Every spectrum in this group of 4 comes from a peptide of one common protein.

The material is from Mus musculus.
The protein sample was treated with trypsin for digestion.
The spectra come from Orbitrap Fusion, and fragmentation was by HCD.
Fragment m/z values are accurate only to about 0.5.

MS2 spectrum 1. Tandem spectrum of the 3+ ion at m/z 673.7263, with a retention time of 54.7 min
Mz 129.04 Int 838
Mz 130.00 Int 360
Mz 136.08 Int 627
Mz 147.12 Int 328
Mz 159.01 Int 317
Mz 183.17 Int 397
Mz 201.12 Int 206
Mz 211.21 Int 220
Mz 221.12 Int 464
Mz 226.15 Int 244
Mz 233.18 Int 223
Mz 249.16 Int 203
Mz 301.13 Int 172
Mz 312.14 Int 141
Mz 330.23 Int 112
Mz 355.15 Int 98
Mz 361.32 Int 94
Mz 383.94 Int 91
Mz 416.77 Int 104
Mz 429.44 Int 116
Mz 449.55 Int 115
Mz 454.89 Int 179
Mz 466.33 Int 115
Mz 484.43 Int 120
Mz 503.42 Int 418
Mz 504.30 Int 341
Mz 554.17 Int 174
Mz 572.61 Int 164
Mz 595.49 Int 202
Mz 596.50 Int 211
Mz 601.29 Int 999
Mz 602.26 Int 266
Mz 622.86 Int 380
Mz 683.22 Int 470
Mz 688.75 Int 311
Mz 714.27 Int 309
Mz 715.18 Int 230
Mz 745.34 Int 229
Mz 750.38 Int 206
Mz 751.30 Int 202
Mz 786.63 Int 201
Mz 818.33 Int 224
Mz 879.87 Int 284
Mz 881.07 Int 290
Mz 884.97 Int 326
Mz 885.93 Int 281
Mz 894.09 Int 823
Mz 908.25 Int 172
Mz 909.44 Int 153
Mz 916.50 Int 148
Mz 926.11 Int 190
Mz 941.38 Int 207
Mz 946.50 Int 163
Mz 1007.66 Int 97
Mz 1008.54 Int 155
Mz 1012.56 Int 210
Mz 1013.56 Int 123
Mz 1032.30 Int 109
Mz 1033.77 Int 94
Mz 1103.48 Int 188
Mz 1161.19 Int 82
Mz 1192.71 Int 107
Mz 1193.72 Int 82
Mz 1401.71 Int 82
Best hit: KLLEAQPQVANLLPSAAQK
Posterior probability: 99%
Runners-up: none close
Peak annotations: y_6 601.29, y_1-18 129.04, y_1 147.12, y_7 714.27, y_6+i 602.26, y_10 1012.56, y_9 941.38, b_8^2 454.89, y_6^2 301.13, y_18^2 946.50, y_10+i 1013.56, b_4 484.43, b_4-18 466.33, b_11 1192.71, b_3 355.15, b_9 1007.66, b_11+i 1193.72

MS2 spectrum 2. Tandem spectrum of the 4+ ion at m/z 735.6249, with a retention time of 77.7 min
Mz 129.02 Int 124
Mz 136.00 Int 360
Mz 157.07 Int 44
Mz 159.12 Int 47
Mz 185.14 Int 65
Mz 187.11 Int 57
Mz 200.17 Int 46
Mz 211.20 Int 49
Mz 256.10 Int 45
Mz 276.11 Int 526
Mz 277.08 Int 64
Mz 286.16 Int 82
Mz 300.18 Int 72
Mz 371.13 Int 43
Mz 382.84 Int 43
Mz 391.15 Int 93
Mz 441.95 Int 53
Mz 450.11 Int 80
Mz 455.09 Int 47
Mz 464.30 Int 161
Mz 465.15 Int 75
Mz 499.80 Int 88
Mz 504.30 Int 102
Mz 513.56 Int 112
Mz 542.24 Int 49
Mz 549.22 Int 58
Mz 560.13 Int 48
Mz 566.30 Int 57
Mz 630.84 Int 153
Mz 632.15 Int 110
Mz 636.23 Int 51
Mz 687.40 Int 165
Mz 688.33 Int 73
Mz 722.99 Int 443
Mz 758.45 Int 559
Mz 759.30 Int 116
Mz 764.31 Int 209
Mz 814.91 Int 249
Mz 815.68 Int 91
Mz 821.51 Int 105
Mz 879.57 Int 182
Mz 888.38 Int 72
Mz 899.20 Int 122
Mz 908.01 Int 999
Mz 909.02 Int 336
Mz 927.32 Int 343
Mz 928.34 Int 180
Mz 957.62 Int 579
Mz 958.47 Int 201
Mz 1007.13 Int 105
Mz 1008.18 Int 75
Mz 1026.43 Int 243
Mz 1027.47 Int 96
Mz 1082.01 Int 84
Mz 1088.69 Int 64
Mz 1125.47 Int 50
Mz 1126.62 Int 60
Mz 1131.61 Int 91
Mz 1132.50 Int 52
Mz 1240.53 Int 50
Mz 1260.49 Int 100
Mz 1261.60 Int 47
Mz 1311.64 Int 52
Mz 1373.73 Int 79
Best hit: GFKDTSQYVVGELAALENEQKQIDTR
Posterior probability: 99%
Runners-up: none close
Peak annotations: y_16^2 908.01, y_17^2 957.62, y_13^2 758.45, y_2 276.11, y_12^2 722.99, imm. Y 136.00, b_8 927.32, y_14^2 814.91, b_9 or b_19^2 1026.43, b_7 764.31, y_15^2 879.57, b_8+i 928.34, y_11^2 687.40, b_8^2 464.30, y_10^2 630.84, b_9^2 513.56, y_5 632.15, y_18^2 1007.13, y_4 504.30, y_10 1260.49, y_3 391.15, y_9 1131.61, b_20-17^2 or b_20-18^2 1082.01, y_11 1373.73, y_7 888.38, y_19^2 1088.69, b_5 549.22, y_9^2 566.30, y_9+i 1132.50, b_12 1311.64, b_6 636.23, b_10 1125.47, y_10+i 1261.60, y_1-18 157.07, b_7^2 382.84

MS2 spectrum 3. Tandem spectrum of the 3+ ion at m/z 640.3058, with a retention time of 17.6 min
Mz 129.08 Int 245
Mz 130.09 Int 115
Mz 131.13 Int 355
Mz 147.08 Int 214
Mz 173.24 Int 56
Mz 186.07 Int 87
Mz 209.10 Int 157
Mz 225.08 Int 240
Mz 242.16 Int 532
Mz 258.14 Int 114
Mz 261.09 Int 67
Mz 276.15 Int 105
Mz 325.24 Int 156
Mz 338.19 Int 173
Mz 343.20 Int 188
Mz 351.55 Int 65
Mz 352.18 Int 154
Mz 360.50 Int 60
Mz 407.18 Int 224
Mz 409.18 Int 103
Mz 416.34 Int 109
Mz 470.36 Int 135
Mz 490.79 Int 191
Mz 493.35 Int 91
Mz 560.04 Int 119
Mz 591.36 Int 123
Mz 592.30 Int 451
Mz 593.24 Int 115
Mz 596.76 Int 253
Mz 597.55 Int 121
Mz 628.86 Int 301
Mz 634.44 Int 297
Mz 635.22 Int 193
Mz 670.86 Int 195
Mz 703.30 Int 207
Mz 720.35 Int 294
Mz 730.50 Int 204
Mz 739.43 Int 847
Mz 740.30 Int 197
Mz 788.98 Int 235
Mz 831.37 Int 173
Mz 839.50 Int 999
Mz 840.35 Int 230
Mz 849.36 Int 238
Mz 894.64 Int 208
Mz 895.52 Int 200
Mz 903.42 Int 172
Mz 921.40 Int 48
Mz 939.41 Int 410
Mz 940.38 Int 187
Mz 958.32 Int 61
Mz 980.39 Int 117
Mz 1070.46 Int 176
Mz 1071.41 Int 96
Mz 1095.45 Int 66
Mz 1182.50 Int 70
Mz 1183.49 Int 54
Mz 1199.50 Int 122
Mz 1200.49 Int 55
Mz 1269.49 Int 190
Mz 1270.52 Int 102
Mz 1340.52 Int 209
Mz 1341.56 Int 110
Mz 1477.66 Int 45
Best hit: LQTVHASSDMEQGKMEK
Posterior probability: 99%
Runners-up: none close
Peak annotations: y_15^2 839.50, y_13^2 739.43, b_2 242.16, y_5 592.30, b_9 939.41, parent-18^3 634.44, y_6 720.35, y_1-18 129.08, b_2-17 225.08, y_7 849.36, y_14^2 788.98, y_3 407.18, y_1 147.08, y_12 1340.52, y_6-17 703.30, y_13-18^2 730.50, y_12^2 670.86, y_8^2 490.79, y_11 1269.49, b_3 343.20, b_9+i 940.38, b_10 1070.46, y_7-18 831.37, y_16^2 903.42, b_3-18 325.24, b_9^2 470.36, b_11-18^2 591.36, b_11 1199.50, y_15^3 560.04, y_8 980.39, y_5+i 593.24, y_2-18 258.14, y_12+i 1341.56, y_2 276.15, y_11+i 1270.52, b_10+i 1071.41, y_13^3 493.35, y_10 1182.50, y_9 1095.45, b_11+i 1200.49, y_10+i 1183.49, b_9-18 921.40, y_13 1477.66

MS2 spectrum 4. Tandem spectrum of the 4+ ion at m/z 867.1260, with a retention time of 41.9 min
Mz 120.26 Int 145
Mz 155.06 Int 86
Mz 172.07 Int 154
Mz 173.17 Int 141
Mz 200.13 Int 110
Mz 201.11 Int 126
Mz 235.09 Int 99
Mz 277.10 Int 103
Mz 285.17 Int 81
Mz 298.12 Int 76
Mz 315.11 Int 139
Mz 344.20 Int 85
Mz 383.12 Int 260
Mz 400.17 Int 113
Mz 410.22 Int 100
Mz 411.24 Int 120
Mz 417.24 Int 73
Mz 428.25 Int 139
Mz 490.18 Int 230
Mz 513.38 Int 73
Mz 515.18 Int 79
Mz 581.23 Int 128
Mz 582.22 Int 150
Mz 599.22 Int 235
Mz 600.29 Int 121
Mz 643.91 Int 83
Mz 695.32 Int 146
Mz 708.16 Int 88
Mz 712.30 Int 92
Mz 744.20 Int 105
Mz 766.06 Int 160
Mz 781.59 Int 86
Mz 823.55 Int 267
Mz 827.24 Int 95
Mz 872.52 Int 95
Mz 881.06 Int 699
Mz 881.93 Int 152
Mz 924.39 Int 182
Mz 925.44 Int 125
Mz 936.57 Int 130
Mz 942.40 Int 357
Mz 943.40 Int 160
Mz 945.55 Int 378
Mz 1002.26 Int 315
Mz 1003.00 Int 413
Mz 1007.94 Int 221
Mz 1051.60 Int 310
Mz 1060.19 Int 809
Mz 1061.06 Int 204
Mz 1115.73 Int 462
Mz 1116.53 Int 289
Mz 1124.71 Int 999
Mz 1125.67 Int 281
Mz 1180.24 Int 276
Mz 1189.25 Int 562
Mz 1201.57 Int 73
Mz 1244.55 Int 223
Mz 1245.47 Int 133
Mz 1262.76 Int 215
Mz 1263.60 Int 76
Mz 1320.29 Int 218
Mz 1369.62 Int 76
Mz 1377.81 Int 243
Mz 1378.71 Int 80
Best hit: QADIGNLDDFEEDNEDDDENRVNQEEKAAK
Posterior probability: 99%
Runners-up: none close
Peak annotations: y_19^2 1124.71, y_18^2 1060.19, y_15^2 881.06, y_20^2 1189.25, y_19-18^2 1115.73, y_16^2 945.55, b_9 942.40, y_17^2 1002.26, y_14^2 823.55, y_23^2 1377.81, b_6 599.22, y_22^2 1320.29, y_21^2 1262.76, b_9-18 924.39, y_13^2 766.06, b_9+i 943.40, a_2 172.07, b_7-17 695.32, imm. F 120.26, b_4 428.25, b_3 315.11, y_16-18^2 936.57, b_6-18 581.23, y_2-17 201.11, b_6+i 600.29, b_4-17 411.24, y_4-17 or a_4 400.17, b_2 200.13, b_4-18 410.22, b_8 827.24, b_7 712.30, y_11^2 643.91, b_3-17 298.12, y_4 417.24, b_11-17 1201.57

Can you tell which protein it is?
EH domain-binding protein 1 (Ehbp1, Q69ZW3).

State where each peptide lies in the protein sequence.
QADIGNLDDFEEDNEDDDENRVNQEEKAAK (180-209), LQTVHASSDMEQGKMEK (728-744), KLLEAQPQVANLLPSAAQK (956-974), GFKDTSQYVVGELAALENEQKQIDTR (1066-1091).

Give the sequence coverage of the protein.
The covered part amounts to 92 of 1231 residues (7%).